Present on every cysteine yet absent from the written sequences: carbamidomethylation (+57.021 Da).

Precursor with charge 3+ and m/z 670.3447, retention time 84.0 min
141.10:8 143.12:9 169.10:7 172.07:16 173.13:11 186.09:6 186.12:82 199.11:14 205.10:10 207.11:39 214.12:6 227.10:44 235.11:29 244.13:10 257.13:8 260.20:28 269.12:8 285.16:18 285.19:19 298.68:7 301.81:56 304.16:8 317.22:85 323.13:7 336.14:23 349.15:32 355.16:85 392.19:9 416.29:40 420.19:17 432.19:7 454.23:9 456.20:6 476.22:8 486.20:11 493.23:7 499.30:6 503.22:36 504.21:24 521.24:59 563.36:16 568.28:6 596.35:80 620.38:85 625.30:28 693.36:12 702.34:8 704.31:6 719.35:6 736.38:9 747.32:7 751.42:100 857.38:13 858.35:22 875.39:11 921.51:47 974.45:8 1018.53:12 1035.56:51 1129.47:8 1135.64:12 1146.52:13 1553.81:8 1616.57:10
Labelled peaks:
260.20 y2 +KL
317.22 y3 +G
416.29 y4 +V
563.36 y5 +F
620.38 y6 +G
751.42 y7 +M
921.51 y9 +GL
1035.56 y10 +N
235.11 b2 +YA
349.15 b3 +N
420.19 b4 +A
521.24 b5 +T
747.32 b7 +PE
875.39 b8 +Q
974.45 b9 +V
1018.53 y10-NH3
736.38 y14-NH3^2+
503.22 b5-H2O
504.21 b5-NH3
857.38 b8-H2O
858.35 b8-NH3
207.11 a2
392.19 a4
172.07 internal NG
186.09 internal AN
186.12 internal GK
199.11 internal TP
205.10 internal GF
214.12 internal VN
227.10 internal PE
257.13 internal ANA
285.16 internal NGL
285.19 internal VGK
304.16 internal GFV
336.14 internal MGF
355.16 internal PEQ
454.23 internal PEQV
Interpretation: YANATPEQVNGLMGFVGKL
Confidence: near certain
Calculated monoisotopic mass: 2008.0088 Da | Intensity explained: 76% | Source protein: Short chain dehydrogenase (SMACR_01191, A0A8S8ZXZ9) | Position in protein: 207-225 | Taxon: Sordaria macrospora | Observed mass: 2008.012 Da | Cleavage: one end was not made by the enzyme

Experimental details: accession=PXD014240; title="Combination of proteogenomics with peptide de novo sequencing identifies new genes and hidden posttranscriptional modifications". The biological material was derived from Sordaria macrospora. Conditions of this sample: strain: R19027 (wild type); genotype: wild type; genome: PRJNA391581; material: mycelium; time: 7 days; medium: BMM liquid medium; method: trypsin digestion, pH 8. The digestion used trypsin.